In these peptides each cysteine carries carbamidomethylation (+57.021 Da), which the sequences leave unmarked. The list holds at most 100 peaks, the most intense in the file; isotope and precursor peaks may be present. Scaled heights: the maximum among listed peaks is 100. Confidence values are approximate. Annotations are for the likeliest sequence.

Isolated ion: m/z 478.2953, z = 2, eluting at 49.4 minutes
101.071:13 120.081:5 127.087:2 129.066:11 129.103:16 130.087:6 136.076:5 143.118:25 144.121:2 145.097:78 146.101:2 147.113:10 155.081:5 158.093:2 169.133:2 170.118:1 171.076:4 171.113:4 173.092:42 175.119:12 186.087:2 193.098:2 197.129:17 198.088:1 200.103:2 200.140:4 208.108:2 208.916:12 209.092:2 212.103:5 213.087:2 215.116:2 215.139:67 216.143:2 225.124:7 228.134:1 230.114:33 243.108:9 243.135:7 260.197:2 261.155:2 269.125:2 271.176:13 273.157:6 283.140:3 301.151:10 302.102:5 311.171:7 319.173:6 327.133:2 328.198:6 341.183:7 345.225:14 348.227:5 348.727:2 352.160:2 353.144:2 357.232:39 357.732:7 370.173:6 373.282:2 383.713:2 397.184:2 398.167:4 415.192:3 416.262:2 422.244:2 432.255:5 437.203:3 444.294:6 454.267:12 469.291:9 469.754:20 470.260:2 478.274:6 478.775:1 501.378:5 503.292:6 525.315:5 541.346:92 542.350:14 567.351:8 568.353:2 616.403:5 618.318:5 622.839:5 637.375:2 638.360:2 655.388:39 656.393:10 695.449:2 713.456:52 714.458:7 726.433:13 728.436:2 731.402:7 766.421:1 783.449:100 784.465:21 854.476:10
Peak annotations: 147.113 is y_1; 260.197 is y_2; 373.282 is y_3; 501.378 is y_4; 616.403 is y_5; 713.456 is y_6; 357.232 is y_6 2+; 243.135 is b_2; 129.103 is y_1-H2O; 130.087 is y_1-NH3; 695.449 is y_6-H2O; 348.227 is y_6-H2O 2+; 225.124 is b_2-H2O; 437.203 is b_4-H2O; 215.139 is a_2; 469.291 is precursor-H2O 2+; 341.183 is int(PDK); 454.267 is int(IPDK); 567.351 is int(PDKIL); 216.143 is a_2 isotope; 348.727 is y_6-H2O 2+ isotope; 357.732 is y_6 2+ isotope; 568.353 is int(PDKIL) isotope; 714.458 is y_6 isotope
Assignment: EIPDKILK (confidence 99%)
Elemental formula: C44H78N10O13 | Calculated monoisotopic mass: 954.5750 Da | Explained intensity: 26% | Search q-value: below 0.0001 | Protein: Citrate lyase alpha chain (BSQ49_11220, A0A3S6QRG6) | Location: 8-15 | Organism: Liquorilactobacillus hordei | Observed mass: 954.576 Da | Order taken from the database: E1-I2

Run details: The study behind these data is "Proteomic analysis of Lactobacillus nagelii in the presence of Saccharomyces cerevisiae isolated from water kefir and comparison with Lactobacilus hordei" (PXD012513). The sample: organism: Liquorilactobacillus hordei; strain: TMW 1.1822; material: whole culture cells; treatment: none (single culture); time: 10 hour; medium: water kefir medium. The protease used was trypsin. The mass spectrometer used was Q Exactive HF, with HCD as the fragmentation method.